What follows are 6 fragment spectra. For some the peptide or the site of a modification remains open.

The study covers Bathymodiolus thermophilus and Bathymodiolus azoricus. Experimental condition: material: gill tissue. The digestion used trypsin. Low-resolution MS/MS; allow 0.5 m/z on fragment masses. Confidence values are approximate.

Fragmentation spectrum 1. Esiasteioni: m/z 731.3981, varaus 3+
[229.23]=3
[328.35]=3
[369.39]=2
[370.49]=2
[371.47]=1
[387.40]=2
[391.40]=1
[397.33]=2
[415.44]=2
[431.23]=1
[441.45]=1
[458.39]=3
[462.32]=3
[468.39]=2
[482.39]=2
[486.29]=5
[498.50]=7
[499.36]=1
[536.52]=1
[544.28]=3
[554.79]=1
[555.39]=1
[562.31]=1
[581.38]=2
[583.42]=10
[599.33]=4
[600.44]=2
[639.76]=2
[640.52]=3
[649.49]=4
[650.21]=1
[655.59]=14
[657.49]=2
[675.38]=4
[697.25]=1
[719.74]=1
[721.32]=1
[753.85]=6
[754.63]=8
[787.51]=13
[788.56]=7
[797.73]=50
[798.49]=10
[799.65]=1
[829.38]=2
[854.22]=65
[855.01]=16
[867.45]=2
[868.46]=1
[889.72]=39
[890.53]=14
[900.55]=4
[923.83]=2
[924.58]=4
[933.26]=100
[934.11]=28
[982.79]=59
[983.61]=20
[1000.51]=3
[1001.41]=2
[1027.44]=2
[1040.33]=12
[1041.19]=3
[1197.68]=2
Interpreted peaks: -
ID: none found
Measured neutral mass: 2191.172 Da

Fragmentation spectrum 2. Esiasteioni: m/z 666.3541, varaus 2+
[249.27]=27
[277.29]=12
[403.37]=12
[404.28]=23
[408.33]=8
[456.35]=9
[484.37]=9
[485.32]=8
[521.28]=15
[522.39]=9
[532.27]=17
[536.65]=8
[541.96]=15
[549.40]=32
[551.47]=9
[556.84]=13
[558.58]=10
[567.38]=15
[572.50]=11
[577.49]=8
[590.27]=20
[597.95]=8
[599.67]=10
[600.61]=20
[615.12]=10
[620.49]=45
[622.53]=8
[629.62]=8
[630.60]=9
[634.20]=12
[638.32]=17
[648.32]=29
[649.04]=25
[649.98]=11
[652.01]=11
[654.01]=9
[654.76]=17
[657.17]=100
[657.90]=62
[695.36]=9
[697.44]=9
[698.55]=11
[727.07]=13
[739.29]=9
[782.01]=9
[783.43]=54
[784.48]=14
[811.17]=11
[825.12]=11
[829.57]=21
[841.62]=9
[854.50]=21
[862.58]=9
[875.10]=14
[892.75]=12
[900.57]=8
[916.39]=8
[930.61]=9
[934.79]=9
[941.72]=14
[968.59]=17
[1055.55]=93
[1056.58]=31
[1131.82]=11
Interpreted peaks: 549.40 [y_5]; 620.49 [y_6]; 854.50 [y_8]; 968.59 [y_9]; 1055.55 [y_10]; 277.29 [b_2]; 930.61 [b_8]; 532.27 [b_5-NH3]; 695.36 [b_6-NH3]; 249.27 [a_2]; 521.28 [a_5]; 783.43 [y_7 or b_7]; 657.17 [parent-H2O 2+]; 1056.58 [y_10 13C]
ID: IYSNAYAFAALK 85%
Chemical formula: C64H94N14O17
Explained intensity: 42%
Measured neutral mass: 1330.694 Da

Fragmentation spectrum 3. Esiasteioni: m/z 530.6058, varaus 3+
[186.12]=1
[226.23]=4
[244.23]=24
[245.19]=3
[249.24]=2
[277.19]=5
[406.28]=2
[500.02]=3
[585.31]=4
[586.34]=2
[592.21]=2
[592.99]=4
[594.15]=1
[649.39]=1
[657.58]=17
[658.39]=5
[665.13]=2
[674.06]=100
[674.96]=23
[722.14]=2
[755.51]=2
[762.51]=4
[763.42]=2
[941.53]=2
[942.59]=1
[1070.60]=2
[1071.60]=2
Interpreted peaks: 244.23 [y_2]; 941.53 [y_8]; 500.02 [y_9 2+]; 592.99 [y_10 2+]; 657.58 [y_11 2+]; 722.14 [y_12 2+]; 277.19 [b_2]; 406.28 [b_3]; 649.39 [b_5]; 762.51 [b_6]; 674.06 [b_11 2+]; 226.23 [y_2-H2O]; 249.24 [a_2]; 763.42 [b_6 13C]; 942.59 [y_8 13C]
ID: FEEWGLPLMKDPK 99%
Chemical formula: C75H112N16O20S
Explained intensity: 78%
Measured neutral mass: 1588.796 Da

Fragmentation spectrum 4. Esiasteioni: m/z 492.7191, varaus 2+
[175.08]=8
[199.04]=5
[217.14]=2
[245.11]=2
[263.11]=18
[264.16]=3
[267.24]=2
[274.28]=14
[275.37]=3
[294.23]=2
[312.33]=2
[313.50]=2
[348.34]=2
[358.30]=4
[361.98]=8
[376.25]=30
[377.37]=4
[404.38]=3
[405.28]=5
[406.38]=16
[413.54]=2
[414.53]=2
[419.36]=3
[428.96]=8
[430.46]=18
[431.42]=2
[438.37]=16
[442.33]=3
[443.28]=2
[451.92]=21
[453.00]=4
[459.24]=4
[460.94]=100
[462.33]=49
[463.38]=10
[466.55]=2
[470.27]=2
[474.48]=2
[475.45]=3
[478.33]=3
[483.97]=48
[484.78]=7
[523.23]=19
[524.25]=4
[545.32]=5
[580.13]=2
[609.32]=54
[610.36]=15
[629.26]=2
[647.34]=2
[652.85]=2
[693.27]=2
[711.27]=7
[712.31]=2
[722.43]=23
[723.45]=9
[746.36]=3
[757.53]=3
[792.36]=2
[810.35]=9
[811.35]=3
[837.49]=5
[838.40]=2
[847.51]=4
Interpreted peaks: 175.08 [y_1]; 274.28 [y_2]; 405.28 [y_3]; 462.33 [y_4]; 609.32 [y_5]; 722.43 [y_6]; 361.98 [y_6 2+]; 837.49 [y_7]; 419.36 [y_7 2+]; 263.11 [b_2]; 376.25 [b_3]; 523.23 [b_4]; 580.13 [b_5]; 711.27 [b_6]; 810.35 [b_7]; 245.11 [b_2-H2O]; 358.30 [b_3-H2O]; 693.27 [b_6-H2O]; 792.36 [b_7-H2O]; 483.97 [parent-H2O 2+]; 377.37 [b_3 13C]; 463.38 [y_4 13C]; 524.25 [b_4 13C]; 610.36 [y_5 13C]; 712.31 [b_6 13C]; 723.45 [y_6 13C]; 811.35 [b_7 13C]; 838.40 [y_7 13C]
ID: M(ox)DLM(ox)GMVR 99%
Chemical formula: C38H69N11O13S3
Explained intensity: 58%
Measured neutral mass: 983.424 Da

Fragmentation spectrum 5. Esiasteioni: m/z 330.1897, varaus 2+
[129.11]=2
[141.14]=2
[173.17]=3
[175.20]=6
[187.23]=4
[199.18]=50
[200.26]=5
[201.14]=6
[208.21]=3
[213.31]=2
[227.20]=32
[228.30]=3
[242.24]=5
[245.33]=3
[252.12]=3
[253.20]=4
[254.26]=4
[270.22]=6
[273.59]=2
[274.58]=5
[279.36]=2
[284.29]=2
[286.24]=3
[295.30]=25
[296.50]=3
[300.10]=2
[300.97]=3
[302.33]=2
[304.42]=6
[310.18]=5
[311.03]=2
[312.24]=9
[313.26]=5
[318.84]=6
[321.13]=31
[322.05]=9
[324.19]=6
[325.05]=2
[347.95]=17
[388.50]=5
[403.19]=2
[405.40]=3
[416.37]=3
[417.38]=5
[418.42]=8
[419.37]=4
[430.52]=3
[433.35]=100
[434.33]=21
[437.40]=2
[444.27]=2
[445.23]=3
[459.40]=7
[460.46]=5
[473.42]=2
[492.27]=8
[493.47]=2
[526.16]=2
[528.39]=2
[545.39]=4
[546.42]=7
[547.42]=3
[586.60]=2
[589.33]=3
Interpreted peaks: -
ID: unidentified
Measured neutral mass: 658.365 Da

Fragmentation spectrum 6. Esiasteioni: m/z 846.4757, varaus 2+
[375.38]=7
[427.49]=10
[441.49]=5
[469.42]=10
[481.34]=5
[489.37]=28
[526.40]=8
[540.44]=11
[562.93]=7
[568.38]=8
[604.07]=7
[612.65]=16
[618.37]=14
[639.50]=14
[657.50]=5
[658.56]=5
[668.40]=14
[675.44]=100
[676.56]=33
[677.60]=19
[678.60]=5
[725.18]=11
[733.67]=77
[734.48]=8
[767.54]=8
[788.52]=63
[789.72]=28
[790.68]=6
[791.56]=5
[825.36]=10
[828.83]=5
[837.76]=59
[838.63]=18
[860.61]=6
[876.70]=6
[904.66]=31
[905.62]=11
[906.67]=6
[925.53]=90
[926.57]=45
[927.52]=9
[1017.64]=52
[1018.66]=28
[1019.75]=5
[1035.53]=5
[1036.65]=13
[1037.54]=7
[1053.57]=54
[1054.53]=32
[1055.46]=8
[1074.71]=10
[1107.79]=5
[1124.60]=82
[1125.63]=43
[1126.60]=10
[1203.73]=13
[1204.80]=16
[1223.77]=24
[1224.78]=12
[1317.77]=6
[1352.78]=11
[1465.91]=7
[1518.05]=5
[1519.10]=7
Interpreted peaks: -
ID: no reliable match
Measured neutral mass: 1690.937 Da